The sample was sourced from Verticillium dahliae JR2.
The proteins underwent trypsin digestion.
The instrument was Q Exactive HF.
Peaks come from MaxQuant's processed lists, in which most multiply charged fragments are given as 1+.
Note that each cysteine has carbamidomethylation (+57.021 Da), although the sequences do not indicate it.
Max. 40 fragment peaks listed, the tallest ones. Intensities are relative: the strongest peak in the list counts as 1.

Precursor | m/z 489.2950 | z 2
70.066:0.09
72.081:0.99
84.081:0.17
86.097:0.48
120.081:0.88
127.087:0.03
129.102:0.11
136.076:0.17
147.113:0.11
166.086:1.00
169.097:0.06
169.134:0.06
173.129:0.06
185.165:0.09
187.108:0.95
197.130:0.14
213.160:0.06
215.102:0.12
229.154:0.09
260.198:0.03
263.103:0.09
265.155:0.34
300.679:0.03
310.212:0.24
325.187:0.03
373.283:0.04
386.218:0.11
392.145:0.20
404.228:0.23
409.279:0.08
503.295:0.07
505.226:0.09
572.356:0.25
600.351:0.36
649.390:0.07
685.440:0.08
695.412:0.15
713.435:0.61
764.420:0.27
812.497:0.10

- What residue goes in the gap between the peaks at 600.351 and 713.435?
  The gap comes to 113.084. The residue that fits is leucine or isoleucine (L/I), residue mass 113.084.

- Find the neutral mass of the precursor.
  The value is 976.575 Da, the product of (m/z − 1.00728) and 2.

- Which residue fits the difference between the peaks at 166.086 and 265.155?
  The spacing comes out at 99.069. That corresponds to valine (V), residue mass 99.068.

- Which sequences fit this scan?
  KFQPVIVF (highly likely)

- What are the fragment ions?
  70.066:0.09 [imm. P]
72.081:0.99 [imm. V]
84.081:0.17 [imm. K-NH3]
86.097:0.48 [imm. L/I]
120.081:0.88 [imm. F]
127.087:0.03 [n/a]
129.102:0.11 [n/a]
136.076:0.17 [n/a]
147.113:0.11 [n/a]
166.086:1.00 [y1+]
169.097:0.06 [n/a]
169.134:0.06 [internal PV-CO]
173.129:0.06 [n/a]
185.165:0.09 [internal VI-CO]
187.108:0.95 [n/a]
197.130:0.14 [internal PV]
213.160:0.06 [internal VI]
215.102:0.12 [n/a]
229.154:0.09 [n/a]
260.198:0.03 [n/a]
263.103:0.09 [n/a]
265.155:0.34 [y2+]
300.679:0.03 [b5++]
310.212:0.24 [internal PVI]
325.187:0.03 [internal QPV]
373.283:0.04 [n/a]
386.218:0.11 [b3-H2O+]
392.145:0.20 [n/a]
404.228:0.23 [b3+]
409.279:0.08 [internal PVIV]
503.295:0.07 [n/a]
505.226:0.09 [n/a]
572.356:0.25 [a5+]
600.351:0.36 [b5+]
649.390:0.07 [n/a]
685.440:0.08 [a6+]
695.412:0.15 [n/a]
713.435:0.61 [b6+]
764.420:0.27 [n/a]
812.497:0.10 [b7+]